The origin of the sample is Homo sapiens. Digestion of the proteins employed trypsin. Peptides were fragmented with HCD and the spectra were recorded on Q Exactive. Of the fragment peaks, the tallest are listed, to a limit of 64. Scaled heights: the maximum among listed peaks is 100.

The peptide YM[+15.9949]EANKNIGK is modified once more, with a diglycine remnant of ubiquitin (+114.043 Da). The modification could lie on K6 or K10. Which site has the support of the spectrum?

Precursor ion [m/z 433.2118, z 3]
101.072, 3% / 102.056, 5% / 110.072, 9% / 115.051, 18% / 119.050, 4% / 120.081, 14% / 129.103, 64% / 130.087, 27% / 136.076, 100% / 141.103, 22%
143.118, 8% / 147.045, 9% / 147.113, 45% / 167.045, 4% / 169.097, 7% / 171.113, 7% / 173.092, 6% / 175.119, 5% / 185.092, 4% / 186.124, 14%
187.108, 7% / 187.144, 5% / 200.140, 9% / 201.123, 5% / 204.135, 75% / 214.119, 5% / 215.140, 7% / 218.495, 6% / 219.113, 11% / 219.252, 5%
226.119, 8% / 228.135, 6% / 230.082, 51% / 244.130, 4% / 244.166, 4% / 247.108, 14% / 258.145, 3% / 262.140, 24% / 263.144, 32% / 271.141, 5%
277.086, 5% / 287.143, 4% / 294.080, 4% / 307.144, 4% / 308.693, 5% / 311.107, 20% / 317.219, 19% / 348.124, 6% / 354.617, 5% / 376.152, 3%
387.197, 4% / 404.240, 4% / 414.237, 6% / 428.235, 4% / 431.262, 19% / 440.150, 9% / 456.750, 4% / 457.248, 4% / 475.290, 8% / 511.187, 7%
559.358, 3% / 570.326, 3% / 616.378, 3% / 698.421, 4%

The site turns out to be K6: YM[+15.9949]EANK[+114.0429]NIGK. The signal assigned to y1 at 147.113, y2 at 204.135 and y3 at 317.219 is compatible with K6 and not with K10.

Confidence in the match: almost certain
Ion assignments:
102.06 imm. E
129.10 y1-H2O
130.09 y1-NH3
136.08 imm. Y
143.12 internal IG-CO
147.11 y1
171.11 internal IG
186.12 y2-H2O
187.11 y2-NH3
200.14 internal NI-CO
204.14 y2
228.14 internal NI
247.11 b2-CH4SO
277.09 internal M[+15.9949]E
311.11 b2
317.22 y3
348.12 internal M[+15.9949]EA
376.15 b3-CH4SO
414.24 y4-NH3
431.26 y4
440.15 b3
511.19 b4